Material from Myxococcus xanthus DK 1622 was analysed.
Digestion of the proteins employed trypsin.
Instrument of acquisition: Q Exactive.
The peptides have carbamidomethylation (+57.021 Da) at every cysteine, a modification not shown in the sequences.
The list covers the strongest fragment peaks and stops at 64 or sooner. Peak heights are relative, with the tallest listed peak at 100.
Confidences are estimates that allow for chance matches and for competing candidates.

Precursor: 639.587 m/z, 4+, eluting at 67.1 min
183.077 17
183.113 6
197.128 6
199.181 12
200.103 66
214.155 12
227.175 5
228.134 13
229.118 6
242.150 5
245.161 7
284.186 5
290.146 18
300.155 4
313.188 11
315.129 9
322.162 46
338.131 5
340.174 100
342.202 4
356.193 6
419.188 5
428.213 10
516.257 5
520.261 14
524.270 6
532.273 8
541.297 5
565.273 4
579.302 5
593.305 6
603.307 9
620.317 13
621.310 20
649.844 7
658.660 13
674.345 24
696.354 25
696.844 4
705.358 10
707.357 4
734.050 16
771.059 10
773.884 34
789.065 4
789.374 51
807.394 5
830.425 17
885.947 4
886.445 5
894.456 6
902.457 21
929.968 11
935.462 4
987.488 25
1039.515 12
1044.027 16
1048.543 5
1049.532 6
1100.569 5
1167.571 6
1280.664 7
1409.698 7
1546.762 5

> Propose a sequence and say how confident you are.
GVAQILDAQIHELQHIDAAIEDR
Assignment confidence: high

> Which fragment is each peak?
* 199.181 = internal IL-CO
* 200.103 = internal AQ
* 214.155 = internal QI-CO
* 227.175 = internal IL
* 228.134 = b3
* 229.118 = internal LD
* 242.150 = internal QI
* 290.146 = y2
* 300.155 = internal LDA
* 313.188 = internal AQI
* 315.129 = internal DAQ
* 342.202 = internal ILD
* 356.193 = b4
* 419.188 = y3
* 428.213 = internal LDAQ
* 516.257 = y13 3+
* 520.261 = y9 2+
* 532.273 = y4
* 603.307 = y5
* 620.317 = y16 3+
* 658.660 = y17 3+
* 674.345 = y6
* 696.354 = y18 3+
* 696.844 = y12-NH3 2+
* 705.358 = y12 2+
* 734.050 = y19 3+
* 773.884 = y13 2+
* 789.374 = y7
* 830.425 = y14 2+
* 885.947 = y15-NH3 2+
* 886.445 = y15-NH3 2+ 13C
* 894.456 = y15 2+
* 902.457 = y8
* 929.968 = y16 2+
* 987.488 = y17 2+
* 1039.515 = y9
* 1044.027 = y18 2+
* 1100.569 = y19 2+
* 1167.571 = y10
* 1280.664 = y11
* 1409.698 = y12
* 1546.762 = y13